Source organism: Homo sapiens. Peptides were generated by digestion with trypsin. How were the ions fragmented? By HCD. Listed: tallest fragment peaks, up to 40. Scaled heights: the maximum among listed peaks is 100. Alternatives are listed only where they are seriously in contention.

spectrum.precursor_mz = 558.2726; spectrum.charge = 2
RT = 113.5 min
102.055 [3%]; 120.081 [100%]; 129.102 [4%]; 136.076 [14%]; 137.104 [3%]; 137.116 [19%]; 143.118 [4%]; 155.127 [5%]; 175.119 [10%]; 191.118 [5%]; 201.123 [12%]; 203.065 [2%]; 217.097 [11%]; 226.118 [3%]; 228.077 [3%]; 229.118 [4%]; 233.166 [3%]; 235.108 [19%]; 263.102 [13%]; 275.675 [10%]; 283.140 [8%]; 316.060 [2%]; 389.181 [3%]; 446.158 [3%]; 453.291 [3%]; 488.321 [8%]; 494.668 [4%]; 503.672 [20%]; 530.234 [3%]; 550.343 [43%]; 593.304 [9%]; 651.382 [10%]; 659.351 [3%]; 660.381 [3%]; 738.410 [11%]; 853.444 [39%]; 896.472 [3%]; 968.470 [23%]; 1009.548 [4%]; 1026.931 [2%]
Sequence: FDN[+0.9840]SYSLLR
Posterior probability: 99%
Other possibilities: none found
Modified residues: deamidation on N3
Molecular formula: C50H74N12O17
Monoisotopic mass: 1114.5295 Da
Precursor error: +1.0 ppm
Matched intensity: 58%
Protein match: Protein TMED8 (TMED8, Q6PL24)
Protein positions: 305-313
Residues whose order the peaks leave open: S6-L8
Fragment annotation: 120.08 -> Imm-F; 136.08 -> Imm-Y; 175.12 -> y1; 201.12 -> SL internal; 203.07 -> N[+0.9840]S internal; 235.11 -> a2; 263.10 -> b2; 488.32 -> y4; 651.38 -> y5; 738.41 -> y6; 853.44 -> y7; 968.47 -> y8